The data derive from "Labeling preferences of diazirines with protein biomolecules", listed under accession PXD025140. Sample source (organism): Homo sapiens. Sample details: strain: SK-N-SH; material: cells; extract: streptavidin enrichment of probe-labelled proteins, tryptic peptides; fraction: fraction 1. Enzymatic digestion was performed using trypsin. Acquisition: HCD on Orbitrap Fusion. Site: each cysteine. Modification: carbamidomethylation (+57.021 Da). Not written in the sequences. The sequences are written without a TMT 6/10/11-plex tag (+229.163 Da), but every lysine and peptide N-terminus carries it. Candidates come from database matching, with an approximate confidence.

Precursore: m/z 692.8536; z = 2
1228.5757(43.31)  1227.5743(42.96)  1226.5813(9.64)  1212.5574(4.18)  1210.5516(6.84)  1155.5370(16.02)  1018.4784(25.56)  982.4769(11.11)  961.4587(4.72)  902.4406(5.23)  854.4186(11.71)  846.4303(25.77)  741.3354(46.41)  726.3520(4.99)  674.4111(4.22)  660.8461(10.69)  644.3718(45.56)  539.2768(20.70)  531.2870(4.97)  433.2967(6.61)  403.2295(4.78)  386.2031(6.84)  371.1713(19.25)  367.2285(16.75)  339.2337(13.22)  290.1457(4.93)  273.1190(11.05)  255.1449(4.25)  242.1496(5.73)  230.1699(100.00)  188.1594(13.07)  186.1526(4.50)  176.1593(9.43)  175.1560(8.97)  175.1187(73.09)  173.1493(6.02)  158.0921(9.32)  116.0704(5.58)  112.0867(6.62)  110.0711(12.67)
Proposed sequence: HGDSDLQLDR, 99%
Formula: C54[13C]4H94N17[15N]O21
Mass error: -1.4 ppm
Bonds covered: 8 of 9
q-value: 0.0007
Protein: Tubulin beta chain (TUBB, P07437)
Location: 37-46
Taxon: Homo sapiens
Termini: one end was not made by the enzyme
Order not fixed by the main ion series: S4-D5
What each peak is: y1 (175.1187) | y2 (290.1457) | y3 (403.2295) | y4 (531.2870) | y5 (644.3718) | y7 (846.4303) | y8 (961.4587) | y9 (1018.4784) | b1 (367.2285) | b3 (539.2768) | b5 (741.3354) | b5(2+) (371.1713) | b6 (854.4186) | b7 (982.4769) | y1-17 (158.0921) | y2-17 (273.1190) | y3-17 (386.2031) | a1 (339.2337) | int. LQ (242.1496) | Imm-H (110.0711) | Imm-R-17 (112.0867) | whole tag (230.1699)